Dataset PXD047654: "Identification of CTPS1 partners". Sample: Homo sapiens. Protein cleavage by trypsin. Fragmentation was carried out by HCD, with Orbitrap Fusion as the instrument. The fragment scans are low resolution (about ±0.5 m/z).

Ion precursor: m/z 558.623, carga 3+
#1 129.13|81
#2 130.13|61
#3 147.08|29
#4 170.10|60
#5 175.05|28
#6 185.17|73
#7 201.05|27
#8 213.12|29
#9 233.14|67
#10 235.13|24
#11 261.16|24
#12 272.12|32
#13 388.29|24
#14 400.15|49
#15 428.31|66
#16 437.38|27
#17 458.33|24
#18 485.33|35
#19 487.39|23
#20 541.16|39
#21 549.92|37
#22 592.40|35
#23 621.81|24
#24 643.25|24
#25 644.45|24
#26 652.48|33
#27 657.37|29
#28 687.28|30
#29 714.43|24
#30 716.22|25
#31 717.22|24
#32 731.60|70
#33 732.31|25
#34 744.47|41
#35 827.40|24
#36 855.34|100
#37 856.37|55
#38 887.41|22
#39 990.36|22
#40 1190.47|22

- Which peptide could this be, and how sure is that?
  VISALAEMDSGPNKNK (confidence 0.99)

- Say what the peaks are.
  m/z 147.08: y1
m/z 261.16: y2
m/z 657.37: y6
m/z 744.47: y7
m/z 990.36: y9
m/z 1190.47: y11
m/z 652.48: y12++
m/z 731.60: y14++
m/z 213.12: b2
m/z 129.13: y1-H2O
m/z 485.33: y4-H2O
m/z 185.17: a2
m/z 272.12: a3
m/z 643.25: b13++ or y12-H2O++

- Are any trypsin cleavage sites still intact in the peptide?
  Missed after K14; count 1.

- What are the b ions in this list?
  b2.

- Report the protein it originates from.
  Kinesin-like protein KIF1A (KIF1A, Q12756), residues 281 to 296.